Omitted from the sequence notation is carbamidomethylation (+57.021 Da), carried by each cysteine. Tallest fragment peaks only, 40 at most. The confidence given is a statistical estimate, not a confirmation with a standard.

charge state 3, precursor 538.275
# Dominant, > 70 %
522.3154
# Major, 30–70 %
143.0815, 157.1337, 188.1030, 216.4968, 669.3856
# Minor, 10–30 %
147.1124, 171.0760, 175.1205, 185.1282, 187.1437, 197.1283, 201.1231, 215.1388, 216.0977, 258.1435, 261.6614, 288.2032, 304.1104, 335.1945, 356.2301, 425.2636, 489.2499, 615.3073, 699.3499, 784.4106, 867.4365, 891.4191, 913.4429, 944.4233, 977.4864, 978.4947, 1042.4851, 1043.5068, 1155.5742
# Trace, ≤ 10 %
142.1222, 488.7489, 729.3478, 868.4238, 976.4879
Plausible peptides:
1. NTGGKIEEDFPHIR | secure, 99%
Modified residues: none
Molecular formula: C70H109N21O23
Source protein: PDS5 cohesin associated factor B (PDS5B, F1N7G8)
Residues: 694-707
Species: Bos taurus
Precursor neutral mass: 1611.803 Da
Residues the ladder does not order: N1-T2, G3-K5
Assigned peaks: y1 = 175.1205 | a2 = 188.1030 | b2 = 216.0977 | y4++ = 261.6614 | y2 = 288.2032 | y5++ = 335.1945 | int GGKI = 356.2301 | y3 = 425.2636 | y4 = 522.3154 | y5 = 669.3856 | y12++ = 699.3499 | y6 = 784.4106 | y7 = 913.4429 | b9 = 944.4233 | y8 = 1042.4851 | y9 = 1155.5742

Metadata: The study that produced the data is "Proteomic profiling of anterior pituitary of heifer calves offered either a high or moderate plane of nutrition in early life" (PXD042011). Sample origin: Bos taurus. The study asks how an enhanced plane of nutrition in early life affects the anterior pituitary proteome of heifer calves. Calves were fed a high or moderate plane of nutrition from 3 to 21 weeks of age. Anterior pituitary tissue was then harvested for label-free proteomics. Enzyme: trypsin. Instrument and fragmentation method: Q Exactive HF, HCD.